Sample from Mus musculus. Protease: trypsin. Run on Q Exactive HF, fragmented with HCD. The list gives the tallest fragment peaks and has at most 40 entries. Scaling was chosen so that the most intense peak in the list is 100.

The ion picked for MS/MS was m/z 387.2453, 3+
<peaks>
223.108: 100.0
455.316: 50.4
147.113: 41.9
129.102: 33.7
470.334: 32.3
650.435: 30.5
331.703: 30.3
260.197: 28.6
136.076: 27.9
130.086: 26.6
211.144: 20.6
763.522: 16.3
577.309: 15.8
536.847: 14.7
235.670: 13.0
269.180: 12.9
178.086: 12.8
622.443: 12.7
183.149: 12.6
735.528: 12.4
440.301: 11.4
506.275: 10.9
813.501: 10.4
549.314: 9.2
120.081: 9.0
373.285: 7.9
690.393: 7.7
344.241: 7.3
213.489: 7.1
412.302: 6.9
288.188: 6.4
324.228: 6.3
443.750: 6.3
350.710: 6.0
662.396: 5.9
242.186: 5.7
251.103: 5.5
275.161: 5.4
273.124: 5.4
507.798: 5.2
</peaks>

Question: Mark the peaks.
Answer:
- y1, 147.11
- y2, 260.20
- y3, 373.29
- y4, 470.33
- y4^2, 235.67
- y8^2, 455.32
- y9^2, 536.85
- b2, 251.10
- b4, 506.28
- b5, 577.31
- b6, 690.39
- y1-H2O, 129.10
- y1-NH3, 130.09
- y2-H2O, 242.19
- a2, 223.11
- a5, 549.31
- a6, 662.40
- int. LP-CO, 183.15
- int. LP, 211.14
- int. LPL, 324.23
- int. VRAL, 440.30
- immonium Y, 136.08

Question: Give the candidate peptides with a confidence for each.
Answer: SYVRALPLLK (prob. 99%)

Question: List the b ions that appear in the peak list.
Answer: b2, b4, b5 and b6.

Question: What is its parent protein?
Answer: Novel acetylcholine receptor chaperone (Tmem35a, Q9D328), residues 46 to 55.

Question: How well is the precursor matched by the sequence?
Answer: m/z calculated: 387.2448. Resulting error: +1.4 ppm.